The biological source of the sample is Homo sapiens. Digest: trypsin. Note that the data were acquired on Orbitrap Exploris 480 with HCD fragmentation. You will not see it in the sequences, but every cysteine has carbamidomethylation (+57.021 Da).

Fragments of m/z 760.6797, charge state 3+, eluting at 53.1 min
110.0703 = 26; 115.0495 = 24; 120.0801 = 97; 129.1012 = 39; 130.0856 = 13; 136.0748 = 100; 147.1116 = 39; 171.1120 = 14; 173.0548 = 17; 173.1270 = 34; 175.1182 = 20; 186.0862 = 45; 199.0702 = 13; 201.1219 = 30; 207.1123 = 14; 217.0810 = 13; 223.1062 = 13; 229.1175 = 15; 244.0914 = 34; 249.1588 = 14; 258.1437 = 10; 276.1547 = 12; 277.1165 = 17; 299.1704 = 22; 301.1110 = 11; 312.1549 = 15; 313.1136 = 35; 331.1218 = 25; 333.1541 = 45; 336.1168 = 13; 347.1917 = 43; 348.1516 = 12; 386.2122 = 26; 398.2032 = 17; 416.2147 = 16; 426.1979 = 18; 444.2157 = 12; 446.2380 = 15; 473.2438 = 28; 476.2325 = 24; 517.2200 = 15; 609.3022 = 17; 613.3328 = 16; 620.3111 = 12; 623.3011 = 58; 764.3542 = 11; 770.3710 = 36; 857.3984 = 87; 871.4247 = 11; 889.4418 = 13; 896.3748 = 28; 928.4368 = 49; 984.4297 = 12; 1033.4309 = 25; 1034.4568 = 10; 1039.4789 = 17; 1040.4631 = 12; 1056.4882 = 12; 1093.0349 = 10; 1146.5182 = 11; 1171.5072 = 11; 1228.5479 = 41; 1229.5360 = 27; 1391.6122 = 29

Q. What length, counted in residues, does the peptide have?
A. Residue count: 21.

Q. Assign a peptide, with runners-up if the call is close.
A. GGESIFGQLYGDQASFFEAEK
Probability: 0.99

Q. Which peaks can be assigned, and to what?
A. 115.0495 [b2], 120.0801 [imm. F], 129.1012 [y1-H2O], 130.0856 [y1-NH3], 136.0748 [imm. Y], 147.1116 [y1], 173.0548 [internal GD], 173.1270 [internal SI-CO], 186.0862 [internal GQ], 199.0702 [internal ES-H2O], 201.1219 [internal SI], 217.0810 [internal ES], 244.0914 [b3], 258.1437 [y2-H2O], 276.1547 [y2], 277.1165 [internal FE], 299.1704 [internal GQL], 301.1110 [internal GDQ], 312.1549 [y5++], 313.1136 [b4-H2O], 331.1218 [b4], 333.1541 [internal FGQ], 336.1168 [internal YGD], 347.1917 [y3], 348.1516 [internal FEA], 416.2147 [a5], 426.1979 [b5-H2O], 444.2157 [b5], 446.2380 [internal IFGQ], 476.2325 [y4], 623.3011 [y5], 770.3710 [y6], 857.3984 [y7], 871.4247 [b9-H2O], 889.4418 [b9], 928.4368 [y8], 1039.4789 [y9-NH3], 1056.4882 [y9], 1171.5072 [y10], 1228.5479 [y11], 1391.6122 [y12]